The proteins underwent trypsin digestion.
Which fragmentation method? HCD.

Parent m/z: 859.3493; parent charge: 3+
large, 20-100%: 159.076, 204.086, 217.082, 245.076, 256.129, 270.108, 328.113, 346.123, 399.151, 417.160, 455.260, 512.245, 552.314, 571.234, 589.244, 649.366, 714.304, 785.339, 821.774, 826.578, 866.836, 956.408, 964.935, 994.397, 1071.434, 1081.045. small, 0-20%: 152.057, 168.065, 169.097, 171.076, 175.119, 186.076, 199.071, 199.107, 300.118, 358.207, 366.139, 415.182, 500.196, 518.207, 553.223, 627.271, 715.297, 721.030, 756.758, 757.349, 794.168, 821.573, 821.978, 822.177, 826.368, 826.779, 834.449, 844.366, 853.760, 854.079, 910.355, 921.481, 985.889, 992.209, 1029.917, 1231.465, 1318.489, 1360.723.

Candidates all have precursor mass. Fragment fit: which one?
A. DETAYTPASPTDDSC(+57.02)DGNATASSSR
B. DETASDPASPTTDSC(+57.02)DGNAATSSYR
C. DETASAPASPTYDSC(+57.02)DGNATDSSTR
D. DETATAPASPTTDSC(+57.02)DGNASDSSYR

Answer: D (DETATAPASPTTDSC(+57.02)DGNASDSSYR). Matched fragment ions of the b and y series: 4 for A, 5 for B, 4 for C and 19 for D.

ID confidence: 99%
What each peak is:
ion	m/z
internal AS	159.076
internal AP	169.097
y1	175.119
internal PT	199.107
a2	217.082
b2	245.076
internal PAS	256.129
b3-H2O	328.113
b3	346.123
b4-H2O	399.151
internal PTTD	415.182
b4	417.160
b5-H2O	500.196
y4	512.245
b5	518.207
b6-H2O	571.234
b6	589.244
y5	627.271
y6	714.304
y7	785.339
b9	844.366
y16++	866.836
y17++	910.355
y9	956.408
y19-NH3++	985.889
y19++	994.397
y20++	1029.917
y10	1071.434
y11	1231.465
y12	1318.489